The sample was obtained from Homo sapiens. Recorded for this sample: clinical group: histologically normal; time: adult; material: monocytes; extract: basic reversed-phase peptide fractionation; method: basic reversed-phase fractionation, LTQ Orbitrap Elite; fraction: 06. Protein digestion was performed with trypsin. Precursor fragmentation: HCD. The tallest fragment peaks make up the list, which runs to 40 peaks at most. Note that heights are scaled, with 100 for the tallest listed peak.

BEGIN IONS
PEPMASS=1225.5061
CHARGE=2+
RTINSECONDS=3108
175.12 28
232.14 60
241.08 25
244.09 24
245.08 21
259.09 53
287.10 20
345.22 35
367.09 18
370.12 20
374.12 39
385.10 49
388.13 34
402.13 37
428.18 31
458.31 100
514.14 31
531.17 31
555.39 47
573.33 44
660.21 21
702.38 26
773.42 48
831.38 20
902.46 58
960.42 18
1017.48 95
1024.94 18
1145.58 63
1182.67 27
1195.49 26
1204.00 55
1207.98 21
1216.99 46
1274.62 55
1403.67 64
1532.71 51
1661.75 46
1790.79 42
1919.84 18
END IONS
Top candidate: [Carbamyl]-NEDEEEEEEEKDEAEDLLGR
Reliability: very strong, 99%
Modified residues: carbamylation on the N-terminus; Elemental formula: C96H148N26O49; Calculated monoisotopic mass: 2448.9888 Da; Error: +3.6 ppm; Intensity explained: 84%; Backbone bonds with an ion: 18 of 19; Source protein: FACT complex subunit SPT16 (SUPT16H, Q9Y5B9); Location: 434-453; Neutral mass: 2448.998 Da; Residues the ladder does not order: N1-E2
Ion assignments: 175.12 = y1 | 232.14 = y2 | 241.08 = int EE-H2O | 245.08 = int ED | 259.09 = int EE | 287.10 = b2 | 345.22 = y3 | 370.12 = int EEE-H2O | 374.12 = int EDE | 385.10 = b3-NH3 | 388.13 = int EEE | 402.13 = b3 | 458.31 = y4 | 514.14 = b4-NH3 | 531.17 = b4 | 573.33 = y5 | 660.21 = b5 | 702.38 = y6 | 773.42 = y7 | 831.38 = y14++ | 902.46 = y8 | 960.42 = y16++ | 1017.48 = y9 | 1024.94 = y17++ | 1145.58 = y10 | 1216.99 = parent-NH3++ | 1274.62 = y11 | 1403.67 = y12 | 1532.71 = y13 | 1661.75 = y14 | 1790.79 = y15 | 1919.84 = y16